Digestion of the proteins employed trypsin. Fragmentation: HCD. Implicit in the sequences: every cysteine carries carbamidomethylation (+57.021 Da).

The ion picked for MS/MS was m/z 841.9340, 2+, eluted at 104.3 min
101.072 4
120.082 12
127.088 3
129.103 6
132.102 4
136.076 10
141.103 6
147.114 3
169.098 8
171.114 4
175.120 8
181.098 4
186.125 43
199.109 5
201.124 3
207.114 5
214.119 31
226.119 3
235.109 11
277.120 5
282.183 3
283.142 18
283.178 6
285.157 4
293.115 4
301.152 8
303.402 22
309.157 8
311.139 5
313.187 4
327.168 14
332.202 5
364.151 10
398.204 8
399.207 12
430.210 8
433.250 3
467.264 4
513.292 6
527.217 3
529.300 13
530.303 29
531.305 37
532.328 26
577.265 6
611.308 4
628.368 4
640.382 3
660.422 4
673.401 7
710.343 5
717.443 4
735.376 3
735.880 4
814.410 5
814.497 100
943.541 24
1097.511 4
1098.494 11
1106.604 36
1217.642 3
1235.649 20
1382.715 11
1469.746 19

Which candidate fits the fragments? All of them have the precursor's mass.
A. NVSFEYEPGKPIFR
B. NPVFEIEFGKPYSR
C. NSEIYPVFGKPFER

It's A: NVSFEYEPGKPIFR.

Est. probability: 99%
Matched peaks: 175.120 = y1+ +R | 532.328 = y4+ +PIF | 660.422 = y5+ +K | 717.443 = y6+ +G | 814.497 = y7+ +P | 943.541 = y8+ +E | 1106.604 = y9+ +Y | 1235.649 = y10+ +E | 1382.715 = y11+ +F | 1469.746 = y12+ +S | 735.376 = y12++ | 214.119 = b2+ +NV | 301.152 = b3+ +S | 577.265 = b5+ +FE | 1217.642 = y10-H2O+ | 283.142 = b3-H2O+ | 430.210 = b4-H2O+ | 186.125 = a2+ | 207.114 = internal SF-CO | 235.109 = internal SF | 277.120 = internal FE | 283.178 = internal PGK | 293.115 = internal EY | 364.151 = internal SFE | 527.217 = internal SFEY | 640.382 = internal PGKPIF | 120.082 = F immonium | 136.076 = Y immonium | 735.880 = y12++ isotope